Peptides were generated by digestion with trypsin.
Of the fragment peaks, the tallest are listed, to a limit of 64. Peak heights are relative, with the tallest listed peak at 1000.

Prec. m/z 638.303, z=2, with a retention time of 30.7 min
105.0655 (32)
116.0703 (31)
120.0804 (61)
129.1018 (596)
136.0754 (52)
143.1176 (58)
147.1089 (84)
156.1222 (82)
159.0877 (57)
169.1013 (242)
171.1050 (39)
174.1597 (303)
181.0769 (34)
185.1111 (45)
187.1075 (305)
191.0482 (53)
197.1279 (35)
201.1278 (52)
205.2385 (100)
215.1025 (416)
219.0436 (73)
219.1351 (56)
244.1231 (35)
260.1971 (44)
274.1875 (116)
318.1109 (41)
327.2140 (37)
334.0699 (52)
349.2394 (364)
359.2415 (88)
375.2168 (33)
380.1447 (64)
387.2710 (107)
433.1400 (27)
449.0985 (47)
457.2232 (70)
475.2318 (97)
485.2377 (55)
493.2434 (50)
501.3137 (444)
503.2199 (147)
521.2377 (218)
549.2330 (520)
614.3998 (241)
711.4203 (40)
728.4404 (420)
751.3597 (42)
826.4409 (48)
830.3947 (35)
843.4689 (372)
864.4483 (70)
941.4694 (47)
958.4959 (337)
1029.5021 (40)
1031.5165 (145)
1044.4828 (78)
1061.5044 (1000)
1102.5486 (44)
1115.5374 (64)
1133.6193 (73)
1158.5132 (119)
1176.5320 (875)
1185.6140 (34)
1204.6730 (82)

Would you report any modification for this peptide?
No, none.

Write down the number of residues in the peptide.
The peptide has 11 residues.

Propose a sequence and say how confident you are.
VDCDDNINLVR (confidence 0.99)

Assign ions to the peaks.
187.1075: a2, 191.0482: internal DC-CO, 215.1025: b2, 219.0436: internal DC, 274.1875: y2, 318.1109: b3, 334.0699: internal DCD, 387.2710: y3, 433.1400: b4, 449.0985: internal DCDD, 501.3137: y4, 614.3998: y5, 711.4203: y6-NH3, 728.4404: y6, 826.4409: y7-NH3, 843.4689: y7, 941.4694: y8-NH3, 958.4959: y8, 1044.4828: y9-NH3, 1061.5044: y9, 1158.5132: y10-H2O, 1176.5320: y10

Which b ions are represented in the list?
b2, b3 and b4.

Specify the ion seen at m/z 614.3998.
m/z 614.3998 is labelled y5, which refers to the last 5 residues (INLVR), charge 1+.

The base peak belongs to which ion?
The ion at m/z 1061.5044 is y9, corresponding to the last 9 residues (CDDNINLVR), charge 1+.

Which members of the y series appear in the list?
y2, y3, y4, y5, y6, y7, y8, y9 and y10.